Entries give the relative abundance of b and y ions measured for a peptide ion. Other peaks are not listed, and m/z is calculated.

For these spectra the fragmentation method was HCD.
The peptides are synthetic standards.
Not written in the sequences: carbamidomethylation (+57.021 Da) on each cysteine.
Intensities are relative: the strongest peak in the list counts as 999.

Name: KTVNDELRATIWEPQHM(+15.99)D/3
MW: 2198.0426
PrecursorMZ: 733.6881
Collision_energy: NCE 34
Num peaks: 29
134.045 59 y1
230.150 190 b2
281.080 624 y2
322.129 23 y5^2
329.218 57 b3
418.139 999 y3
478.762 51 b8^2
514.280 21 b9^2
546.198 36 y4
558.288 83 b5
564.804 160 b10^2
621.346 173 b11^2
643.250 683 y5
687.331 28 b6
714.386 139 b12^2
772.293 43 y6
778.907 417 b13^2
800.415 41 b7
821.388 49 y13^2
827.433 94 b14^2
878.902 37 y14^2
891.463 205 b15^2
935.923 83 y15^2
958.372 58 y7
959.992 33 b16^2
985.457 86 y16^2
1035.981 102 y17^2
1128.601 31 b10
1241.685 41 b11

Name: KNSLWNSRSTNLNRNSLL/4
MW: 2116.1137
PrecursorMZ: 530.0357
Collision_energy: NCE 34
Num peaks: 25
132.102 999 y1
243.145 89 b2
245.186 55 y2
315.174 46 b5^2
330.177 27 b3
443.261 86 b4
493.762 15 b8^2
557.961 37 b14^3
587.802 59 b10^2
595.975 157 b15^3
596.655 71 y15^3
602.362 43 y5
624.986 737 b16^3
625.666 408 y16^3
629.341 34 b5
644.360 30 y11^2
644.823 222 b11^2
662.680 227 b17^3
663.680 44 y17^3
687.876 22 y12^2
701.365 43 b12^2
716.405 105 y6
744.898 52 y13^2
758.387 89 b13^2
936.975 38 b16^2

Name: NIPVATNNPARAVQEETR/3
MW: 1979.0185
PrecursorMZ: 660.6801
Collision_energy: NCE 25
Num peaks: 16
175.119 5 y1
228.134 87 b2
276.167 16 y2
325.187 7 b3
405.209 5 y3
578.807 11 y10^2
610.331 3 b12^2
635.829 8 y11^2
662.310 9 y5
692.850 18 y12^2
743.374 50 y13^2
761.379 17 y6
778.892 240 y14^2
828.427 67 y15^2
832.416 3 y7
876.953 999 y16^2

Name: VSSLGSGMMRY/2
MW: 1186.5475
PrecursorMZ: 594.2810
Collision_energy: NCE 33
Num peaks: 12
182.081 184 y1
187.108 78 b2
274.140 47 b3
338.182 39 y2
469.223 36 y3
600.263 30 y4
657.285 128 y5
744.317 201 y6
801.338 999 y7
914.422 129 y8
1001.454 196 y9
1088.486 143 y10

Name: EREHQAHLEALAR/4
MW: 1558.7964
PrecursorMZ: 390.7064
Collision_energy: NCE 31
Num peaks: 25
175.119 657 y1
180.124 31 y3^2
246.156 445 y2
276.630 80 b4^2
286.151 63 b2
296.807 111 b7^3
340.659 162 b5^2
359.240 399 y3
376.178 137 b6^2
377.516 67 b9^3
405.235 106 y7^2
415.194 72 b3
430.277 999 y4
440.754 50 y8^2
444.707 695 b7^2
501.249 109 b8^2
552.253 157 b4
559.320 570 y5
565.771 146 b9^2
601.289 78 b10^2
672.404 182 y6
680.311 157 b5
751.348 596 b6
809.463 25 y7
888.407 47 b7

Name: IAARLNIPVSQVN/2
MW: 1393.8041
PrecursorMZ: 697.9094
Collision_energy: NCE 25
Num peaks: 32
133.061 115 y1
185.128 29 b2
232.129 344 y2
256.166 6 b3
320.200 2 b6^2
360.188 63 y3
376.742 22 b7^2
412.267 20 b4
425.269 151 b8^2
447.220 160 y4
474.803 235 b9^2
518.319 106 b10^2
525.351 24 b5
546.288 9 y5
582.348 386 b11^2
605.849 4 y11^2
631.883 365 b12^2
639.394 86 b6
641.367 1 y12^2
643.341 687 y6
752.478 999 b7
756.425 28 y7
849.531 10 b8
870.468 3 y8
948.599 265 b9
983.552 3 y9
1035.631 86 b10
1139.653 4 y10
1163.690 213 b11
1210.690 8 y11
1262.758 22 b12
1281.727 1 y12